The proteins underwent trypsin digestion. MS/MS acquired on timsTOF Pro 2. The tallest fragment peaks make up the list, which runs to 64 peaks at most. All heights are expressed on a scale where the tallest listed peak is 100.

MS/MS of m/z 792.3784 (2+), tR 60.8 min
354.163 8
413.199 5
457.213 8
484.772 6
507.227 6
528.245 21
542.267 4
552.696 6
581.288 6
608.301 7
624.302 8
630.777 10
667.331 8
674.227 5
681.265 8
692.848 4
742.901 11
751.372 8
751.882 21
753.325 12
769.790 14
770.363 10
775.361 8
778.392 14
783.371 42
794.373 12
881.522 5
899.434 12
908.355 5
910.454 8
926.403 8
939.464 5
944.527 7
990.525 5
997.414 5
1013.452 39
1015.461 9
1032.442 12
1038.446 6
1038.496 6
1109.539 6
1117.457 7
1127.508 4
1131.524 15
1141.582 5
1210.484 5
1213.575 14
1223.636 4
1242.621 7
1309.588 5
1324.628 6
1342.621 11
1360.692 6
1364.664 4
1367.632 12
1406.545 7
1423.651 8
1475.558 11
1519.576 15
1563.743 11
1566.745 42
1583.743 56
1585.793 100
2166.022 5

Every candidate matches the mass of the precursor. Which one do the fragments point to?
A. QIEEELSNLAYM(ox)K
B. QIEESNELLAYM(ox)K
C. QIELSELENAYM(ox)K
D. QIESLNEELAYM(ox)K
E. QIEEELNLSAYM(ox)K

QIESLNEELAYM(ox)K, labeled D. Matching b and y ions: 4 for A, 4 for B, 6 for C, 8 for D and 4 for E.

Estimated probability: 99%
Fragment ions: 457.213 (y3) | 528.245 (y4) | 770.363 (y6) | 899.434 (y7) | 1013.452 (y8) | 507.227 (y8++) | 1213.575 (y10) | 1342.621 (y11) | 624.302 (y5-NH3) | 1324.628 (y11-H2O) | 354.163 (b3-NH3) | 667.331 (b6-H2O) | 926.403 (b8-NH3) | 1038.496 (b9-H2O) | 1109.539 (b10-H2O) | 783.371 (precursor-H2O++)